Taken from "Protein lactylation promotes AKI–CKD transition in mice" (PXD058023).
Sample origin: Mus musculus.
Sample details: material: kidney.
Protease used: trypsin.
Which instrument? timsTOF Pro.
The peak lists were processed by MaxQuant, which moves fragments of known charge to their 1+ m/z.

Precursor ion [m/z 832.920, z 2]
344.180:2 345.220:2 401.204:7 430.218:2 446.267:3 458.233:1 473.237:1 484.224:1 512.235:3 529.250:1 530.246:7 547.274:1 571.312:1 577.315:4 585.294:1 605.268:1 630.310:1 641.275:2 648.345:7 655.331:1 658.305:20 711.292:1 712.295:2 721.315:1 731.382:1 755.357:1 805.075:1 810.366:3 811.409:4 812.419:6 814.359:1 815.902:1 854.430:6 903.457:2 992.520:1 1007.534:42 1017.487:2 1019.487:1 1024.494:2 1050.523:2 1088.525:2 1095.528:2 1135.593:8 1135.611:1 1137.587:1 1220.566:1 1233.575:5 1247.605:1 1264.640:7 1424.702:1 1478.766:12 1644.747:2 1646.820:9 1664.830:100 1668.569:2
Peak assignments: internal-EK(hib) at 344.180; y3 at 345.220; b3 at 401.204; y4 at 446.267; b4-H2O at 512.235; b4 at 530.246; y5 at 577.315; a5 at 630.310; b5-NH3 at 641.275; y6 at 648.345; b5 at 658.305; y12-NH3++ at 731.382; b6 at 755.357; y7 at 811.409; b7 at 854.430; y9 at 1007.534; b8 at 1017.487; b9 at 1088.525; y10 at 1135.593; y11-NH3 at 1247.605; y11 at 1264.640; y12 at 1478.766; precursor at 1664.830
Interpretation: GEK(hib)EQPVYAMTGLR
Confidence: high, 90%
Theoretical neutral mass: 1663.8240 Da | Intensity explained: 79% | Cleavages seen: 10 of 13 | From protein: Acylglycerol kinase, mitochondrial (Agk, Q9ESW4) | Location: 197-210 | Neutral mass: 1663.825 Da